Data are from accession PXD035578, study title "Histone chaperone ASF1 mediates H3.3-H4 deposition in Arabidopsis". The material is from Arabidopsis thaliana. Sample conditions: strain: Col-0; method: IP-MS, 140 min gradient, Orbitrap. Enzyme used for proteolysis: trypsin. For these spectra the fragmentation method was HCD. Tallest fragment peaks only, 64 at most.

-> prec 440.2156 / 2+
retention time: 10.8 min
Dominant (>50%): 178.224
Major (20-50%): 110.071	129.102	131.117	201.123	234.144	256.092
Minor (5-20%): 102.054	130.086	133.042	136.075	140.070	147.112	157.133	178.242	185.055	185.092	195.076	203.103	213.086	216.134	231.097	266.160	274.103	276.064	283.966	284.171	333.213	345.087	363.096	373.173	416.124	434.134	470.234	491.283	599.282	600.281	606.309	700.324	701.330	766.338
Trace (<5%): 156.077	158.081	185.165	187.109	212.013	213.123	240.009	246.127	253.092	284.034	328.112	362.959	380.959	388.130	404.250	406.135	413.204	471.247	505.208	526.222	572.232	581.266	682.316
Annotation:
  147.112 y1 +K
  234.144 y2 +S
  333.213 y3 +V
  404.250 y4 +A
  491.283 y5 +S
  606.309 y6 +D
  766.338 y7 +C[Carbamidomethyl]
  129.102 y1-18
  130.086 y1-17
  216.134 y2-18
  246.127 a2
  256.092 int(DSA-18)
  274.103 int(DSA)
  345.087 int(C[Carbamidomethyl]DS-18)
  363.096 int(C[Carbamidomethyl]DS)
  373.173 int(DSAV)
  434.134 int(C[Carbamidomethyl]DSA)
  133.042 Imm-C(cam)
Call: LC[Carbamidomethyl]DSAVSK [high, 99%]
Molecular formula: C35H62N10O14S | Theoretical neutral mass: 878.4168 Da | Matched intensity: 37% | Observed mass: 878.417 Da